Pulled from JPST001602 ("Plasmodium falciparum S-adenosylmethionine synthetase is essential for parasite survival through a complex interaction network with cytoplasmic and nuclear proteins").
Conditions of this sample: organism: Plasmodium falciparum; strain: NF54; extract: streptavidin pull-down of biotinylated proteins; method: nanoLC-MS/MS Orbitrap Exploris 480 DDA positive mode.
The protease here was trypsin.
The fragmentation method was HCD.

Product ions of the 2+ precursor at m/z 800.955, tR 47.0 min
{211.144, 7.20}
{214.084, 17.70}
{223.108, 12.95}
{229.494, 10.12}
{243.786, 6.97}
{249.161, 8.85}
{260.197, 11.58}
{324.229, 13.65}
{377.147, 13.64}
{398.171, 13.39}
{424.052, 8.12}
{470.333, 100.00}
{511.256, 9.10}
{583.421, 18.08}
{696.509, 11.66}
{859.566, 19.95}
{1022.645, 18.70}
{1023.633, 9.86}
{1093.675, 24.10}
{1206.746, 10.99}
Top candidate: GSSYLAYYLLPLLK (secure)
PTMs: none
Formula: C79H121N15O20
Intensity explained: 84%
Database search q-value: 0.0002
Measured neutral mass: 1599.895 Da
Order not fixed by the main ion series: G1-Y4, P11-L12, L13-K14
Peak annotations: 211.14 [internal-LP], 214.08 [b3-H2O], 260.20 [y2], 324.23 [internal-LLP], 377.15 [b4-H2O], 398.17 [internal-AYY], 470.33 [y4], 511.26 [internal-YLAY], 583.42 [y5], 696.51 [y6], 859.57 [y7], 1022.65 [y8], 1093.68 [y9], 1206.75 [y10]